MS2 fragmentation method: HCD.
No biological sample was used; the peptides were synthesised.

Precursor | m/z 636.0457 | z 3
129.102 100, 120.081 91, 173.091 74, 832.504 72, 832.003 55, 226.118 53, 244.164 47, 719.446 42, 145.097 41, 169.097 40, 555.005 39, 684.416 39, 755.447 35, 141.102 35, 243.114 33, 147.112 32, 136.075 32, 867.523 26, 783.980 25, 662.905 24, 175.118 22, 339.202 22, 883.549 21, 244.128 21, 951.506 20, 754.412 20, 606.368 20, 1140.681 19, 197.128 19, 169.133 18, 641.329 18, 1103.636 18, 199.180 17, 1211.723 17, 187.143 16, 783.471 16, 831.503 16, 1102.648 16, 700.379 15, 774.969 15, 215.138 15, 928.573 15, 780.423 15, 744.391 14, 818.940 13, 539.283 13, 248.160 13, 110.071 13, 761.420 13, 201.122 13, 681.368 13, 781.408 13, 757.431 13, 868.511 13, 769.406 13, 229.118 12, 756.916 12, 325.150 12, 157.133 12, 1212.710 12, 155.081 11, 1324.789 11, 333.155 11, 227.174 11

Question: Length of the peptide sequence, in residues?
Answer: 18 amino acid residues.

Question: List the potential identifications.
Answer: {"TAAPQILAGSLKAPLWLR": "confident, 99%"}

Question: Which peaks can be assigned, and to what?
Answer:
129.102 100 ?, 120.081 91 ?, 173.091 74 b2+, 832.504 72 y15++ 13C, 832.003 55 y15++, 226.118 53 b3-H2O+, 244.164 47 ?, 719.446 42 y13++, 145.097 41 a2+, 169.097 40 ?, 555.005 39 y15+++, 684.416 39 y5+, 755.447 35 y6+, 141.102 35 ?, 243.114 33 ?, 147.112 32 ?, 136.075 32 ?, 867.523 26 y16++, 783.980 25 ?, 662.905 24 y12++, 175.118 22 y1+, 339.202 22 int(PQI), 883.549 21 y7+, 244.128 21 b3+, 951.506 20 ?, 754.412 20 ?, 606.368 20 y11++, 1140.681 19 y10+, 197.128 19 ?, 169.133 18 ?, 641.329 18 ?, 1103.636 18 ?, 199.180 17 ?, 1211.723 17 y11+, 187.143 16 ?, 783.471 16 y14++, 831.503 16 ?, 1102.648 16 ?, 700.379 15 ?, 774.969 15 y14-NH3++, 215.138 15 ?, 928.573 15 ?, 780.423 15 ?, 744.391 14 ?, 818.940 13 ?, 539.283 13 ?, 248.160 13 ?, 110.071 13 ?, 761.420 13 ?, 201.122 13 ?, 681.368 13 ?, 781.408 13 ?, 757.431 13 ?, 868.511 13 ?, 769.406 13 ?, 229.118 12 ?, 756.916 12 ?, 325.150 12 ?, 157.133 12 ?, 1212.710 12 ?, 155.081 11 b2-H2O+, 1324.789 11 y12+, 333.155 11 ?, 227.174 11 ?